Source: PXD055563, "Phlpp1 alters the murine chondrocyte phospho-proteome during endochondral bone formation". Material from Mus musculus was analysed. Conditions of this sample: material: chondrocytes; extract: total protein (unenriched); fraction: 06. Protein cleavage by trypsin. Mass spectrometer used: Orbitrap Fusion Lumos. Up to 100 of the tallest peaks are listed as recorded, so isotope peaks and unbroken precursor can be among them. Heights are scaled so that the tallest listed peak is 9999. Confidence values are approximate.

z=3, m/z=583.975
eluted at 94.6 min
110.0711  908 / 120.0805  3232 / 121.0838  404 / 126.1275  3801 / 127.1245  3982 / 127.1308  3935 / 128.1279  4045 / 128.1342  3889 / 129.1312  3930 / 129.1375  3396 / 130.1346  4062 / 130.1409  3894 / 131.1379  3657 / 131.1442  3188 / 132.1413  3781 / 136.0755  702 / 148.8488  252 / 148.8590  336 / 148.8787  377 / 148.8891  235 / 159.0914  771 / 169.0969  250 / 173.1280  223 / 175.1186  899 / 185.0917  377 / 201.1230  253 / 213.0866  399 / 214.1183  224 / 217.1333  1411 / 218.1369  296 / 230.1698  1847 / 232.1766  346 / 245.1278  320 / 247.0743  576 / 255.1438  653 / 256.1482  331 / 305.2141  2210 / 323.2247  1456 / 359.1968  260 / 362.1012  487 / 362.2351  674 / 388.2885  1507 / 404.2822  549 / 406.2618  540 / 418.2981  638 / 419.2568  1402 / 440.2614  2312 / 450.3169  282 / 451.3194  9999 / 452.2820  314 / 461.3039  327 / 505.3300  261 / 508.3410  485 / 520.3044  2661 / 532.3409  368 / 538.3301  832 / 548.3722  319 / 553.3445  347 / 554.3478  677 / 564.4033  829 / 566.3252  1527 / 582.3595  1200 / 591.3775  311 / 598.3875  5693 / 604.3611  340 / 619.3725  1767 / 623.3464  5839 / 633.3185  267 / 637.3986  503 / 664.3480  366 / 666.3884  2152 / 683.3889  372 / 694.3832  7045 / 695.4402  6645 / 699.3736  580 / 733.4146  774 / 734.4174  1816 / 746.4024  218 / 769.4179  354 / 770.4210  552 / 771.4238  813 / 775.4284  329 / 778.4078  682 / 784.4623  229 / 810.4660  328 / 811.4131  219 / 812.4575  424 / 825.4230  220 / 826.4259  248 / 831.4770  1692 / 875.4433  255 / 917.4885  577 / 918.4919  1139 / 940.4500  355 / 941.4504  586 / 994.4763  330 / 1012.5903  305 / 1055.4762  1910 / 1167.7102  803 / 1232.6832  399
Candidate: (+304.21)-GGFGAMDDPFK(+304.21)
Probability: 0.99
Not ruled out: none
Theoretical neutral mass: 1748.9053 Da
Explained intensity: 71%
Bonds covered: 10 of 10
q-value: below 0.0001
Matched peaks: 120.0805 is imm(F), 121.0838 is imm(F) isotope, 126.1275 is reporter, 127.1245 is reporter, 127.1308 is reporter, 128.1279 is reporter, 128.1342 is reporter, 129.1312 is reporter, 129.1375 is reporter, 130.1346 is reporter, 130.1409 is reporter, 131.1379 is reporter, 131.1442 is reporter, 132.1413 is reporter, 185.0917 is DP-CO internal, 213.0866 is DP internal, 217.1333 is PF-CO internal, 218.1369 is PF-CO internal isotope, 245.1278 is PF internal, 247.0743 is MD internal, 305.2141 is whole tag, 362.1012 is MDD internal, 362.2351 is b1+, 419.2568 is b2+, 451.3194 is y1+, 538.3301 is a3+, 566.3252 is b3+, 598.3875 is y2+, 623.3464 is b4+, 666.3884 is a5+, 694.3832 is b5+, 695.4402 is y3+, 810.4660 is y4+, 825.4230 is b6+, 940.4500 is b7+, 1055.4762 is b8+